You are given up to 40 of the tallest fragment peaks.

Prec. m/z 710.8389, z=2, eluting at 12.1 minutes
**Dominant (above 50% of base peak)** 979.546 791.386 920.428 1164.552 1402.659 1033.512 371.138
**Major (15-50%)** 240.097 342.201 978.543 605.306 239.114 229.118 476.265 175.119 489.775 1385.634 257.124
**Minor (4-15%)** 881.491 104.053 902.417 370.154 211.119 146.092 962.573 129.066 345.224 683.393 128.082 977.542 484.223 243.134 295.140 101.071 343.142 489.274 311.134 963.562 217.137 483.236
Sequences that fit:
1) QQMLEWEMAVR: 99%
Modifications: none; Calculated monoisotopic mass: 1419.6639 Da; Precursor error: -0.5 ppm; Matched intensity: 58%; Backbone bonds with an ion: 8 of 10; Observed mass: 1419.663 Da; Residues whose order the peaks leave open: A9-V10
Explained peaks:
- 101.071: a1+
- 104.053: immonium M
- 175.119: y1+
- 239.114: b2-H2O+
- 240.097: b2-NH3+
- 243.134: internal LE
- 257.124: b2+
- 345.224: y3+
- 370.154: b3-H2O+
- 371.138: b3-NH3+
- 476.265: y4+
- 483.236: b4-H2O+
- 484.223: b4-NH3+
- 605.306: y5+
- 791.386: y6+
- 902.417: y7-H2O+
- 920.428: y7+
- 1033.512: y8+
- 1164.552: y9+

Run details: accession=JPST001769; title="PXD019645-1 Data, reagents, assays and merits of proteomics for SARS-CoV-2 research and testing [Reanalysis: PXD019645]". Digestion protease: trypsin. Acquisition instrument: Orbitrap Fusion Lumos.